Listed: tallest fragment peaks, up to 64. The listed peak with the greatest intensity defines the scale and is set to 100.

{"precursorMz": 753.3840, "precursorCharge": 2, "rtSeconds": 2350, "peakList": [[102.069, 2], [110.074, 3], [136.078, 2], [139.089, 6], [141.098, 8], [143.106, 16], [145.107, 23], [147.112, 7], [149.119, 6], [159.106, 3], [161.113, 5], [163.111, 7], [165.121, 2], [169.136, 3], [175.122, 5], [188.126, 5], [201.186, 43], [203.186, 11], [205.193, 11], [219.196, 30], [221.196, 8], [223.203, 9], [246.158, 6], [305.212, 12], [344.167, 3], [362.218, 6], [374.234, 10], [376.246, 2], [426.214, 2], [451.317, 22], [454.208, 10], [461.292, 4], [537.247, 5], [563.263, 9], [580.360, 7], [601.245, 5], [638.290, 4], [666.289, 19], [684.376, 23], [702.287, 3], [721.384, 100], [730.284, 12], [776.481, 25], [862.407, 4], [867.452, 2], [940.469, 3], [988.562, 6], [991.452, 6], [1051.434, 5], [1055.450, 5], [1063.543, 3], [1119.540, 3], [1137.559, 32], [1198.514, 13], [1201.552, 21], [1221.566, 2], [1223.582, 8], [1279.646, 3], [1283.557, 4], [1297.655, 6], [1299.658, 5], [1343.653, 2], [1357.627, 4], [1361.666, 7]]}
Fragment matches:
| m/z | ion |
|---|---|
| 305.212 | intact tag |
| 426.214 | a1 |
| 451.317 | y1 |
| 454.208 | b1 |
| 537.247 | b2-CH4SO |
| 580.360 | y2 |
| 601.245 | b2 |
| 666.289 | b3-CH4SO |
| 702.287 | a3 |
| 721.384 | prec-CH4SO(2+) |
| 730.284 | b3 |
| 776.481 | y4 |
| 862.407 | b5-CH4SO |
| 988.562 | y6-CH4SO |
| 991.452 | b6-CH4SO |
| 1055.450 | b6 |
Shortlist:
1) (itraq8)-C(mmts)M(ox)EPVEK(itraq8) (0.90)
Modifications: an iTRAQ 8-plex tag on the N-terminus, methylthio (MMTS) blocking on C1, oxidation on M2 and an iTRAQ 8-plex tag on K7
Theoretical neutral mass: 1504.7549 Da
Error: -1.0 ppm
Intensity explained: 37%
Backbone bonds with an ion: 5 of 6
Residues whose order the peaks leave open: P4-V5

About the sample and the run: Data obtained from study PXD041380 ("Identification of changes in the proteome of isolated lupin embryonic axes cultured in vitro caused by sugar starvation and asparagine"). The study covers Lupinus albus and Lupinus mutabilis. Experimental condition: material: embryonic axes; time: 96 h in vitro culture; medium: Heller medium. Digest: trypsin. What were the spectra measured on? Q Exactive.